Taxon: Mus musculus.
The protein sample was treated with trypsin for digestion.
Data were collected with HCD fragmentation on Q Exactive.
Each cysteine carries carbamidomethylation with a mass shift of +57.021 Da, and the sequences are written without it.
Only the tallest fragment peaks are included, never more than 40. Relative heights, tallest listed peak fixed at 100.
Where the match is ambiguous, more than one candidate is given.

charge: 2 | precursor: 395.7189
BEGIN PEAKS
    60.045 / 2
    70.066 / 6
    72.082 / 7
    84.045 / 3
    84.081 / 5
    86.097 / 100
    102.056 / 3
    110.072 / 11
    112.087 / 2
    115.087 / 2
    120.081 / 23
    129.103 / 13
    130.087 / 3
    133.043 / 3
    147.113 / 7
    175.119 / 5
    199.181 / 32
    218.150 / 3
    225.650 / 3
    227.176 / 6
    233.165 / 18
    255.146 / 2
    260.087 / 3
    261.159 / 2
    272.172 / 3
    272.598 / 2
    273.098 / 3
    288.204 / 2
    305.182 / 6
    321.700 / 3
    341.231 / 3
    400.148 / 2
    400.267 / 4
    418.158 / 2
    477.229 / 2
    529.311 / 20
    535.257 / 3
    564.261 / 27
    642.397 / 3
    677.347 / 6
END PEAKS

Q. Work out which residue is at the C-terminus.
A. Lysine, i.e. K.

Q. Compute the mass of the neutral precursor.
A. 789.423 Da = 2 × (m/z − 1.00728).

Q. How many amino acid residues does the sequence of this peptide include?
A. Number of residues: 8.

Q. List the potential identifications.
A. LLSGDSAK - high, 99%

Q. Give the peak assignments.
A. Imm-S 60.045 | Imm-K-NH3 84.081 | Imm-L/I 86.097 | y1-H2O 129.103 | y1-NH3 130.087 | y1 147.113 | a2 199.181 | y2 218.150 | b2 227.176 | int. SGD 260.087 | y3 305.182 | y5 477.229 | y6 564.261 | y7 677.347

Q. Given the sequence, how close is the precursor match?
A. The expected m/z is 395.7189, making the error 0.0 ppm.

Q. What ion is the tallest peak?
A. For m/z 86.097, the assignment is Imm-L/I: the immonium ion of leucine or isoleucine.

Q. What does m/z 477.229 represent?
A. The identity of the m/z 477.229 peak is y5: the last 5 residues (GDSAK), charge 1+.

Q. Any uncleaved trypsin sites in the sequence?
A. It has none.